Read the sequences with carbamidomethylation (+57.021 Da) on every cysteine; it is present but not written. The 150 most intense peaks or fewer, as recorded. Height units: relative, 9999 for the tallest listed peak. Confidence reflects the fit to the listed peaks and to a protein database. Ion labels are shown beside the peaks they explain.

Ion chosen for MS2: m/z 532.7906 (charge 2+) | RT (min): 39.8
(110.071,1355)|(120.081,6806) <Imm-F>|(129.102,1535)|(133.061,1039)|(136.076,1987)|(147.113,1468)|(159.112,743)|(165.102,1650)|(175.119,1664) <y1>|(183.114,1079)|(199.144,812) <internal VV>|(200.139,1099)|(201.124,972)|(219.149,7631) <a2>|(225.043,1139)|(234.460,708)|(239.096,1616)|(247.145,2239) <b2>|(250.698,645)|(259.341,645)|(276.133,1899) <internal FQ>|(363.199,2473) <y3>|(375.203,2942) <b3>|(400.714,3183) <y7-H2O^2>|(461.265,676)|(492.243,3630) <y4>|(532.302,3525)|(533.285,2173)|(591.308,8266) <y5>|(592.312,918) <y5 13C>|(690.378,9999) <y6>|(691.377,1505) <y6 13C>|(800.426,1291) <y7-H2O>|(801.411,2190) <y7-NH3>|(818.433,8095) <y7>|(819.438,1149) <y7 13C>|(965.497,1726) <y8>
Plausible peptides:
1. VFQVVESTR (prob. 99%)
Modifications: none; Monoisotopic mass: 1063.5662 Da; Precursor mass error: +0.4 ppm; Intensity explained: 74%; Backbone bonds with an ion: 7 of 8; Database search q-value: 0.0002; Protein: Heparanase (HPSE, Q9Y251); Residues: 326-334; Organism: Homo sapiens; Order taken from the database: S7-T8

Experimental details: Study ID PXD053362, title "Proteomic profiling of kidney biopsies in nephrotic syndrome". Source organism: Homo sapiens. Sample details: material: laser-microdissected kidney biopsy tissue (FFPE); clinical group: idiopathic nephrotic syndrome. Digested with trypsin. Recorded with HCD fragmentation (instrument: Orbitrap Exploris 480).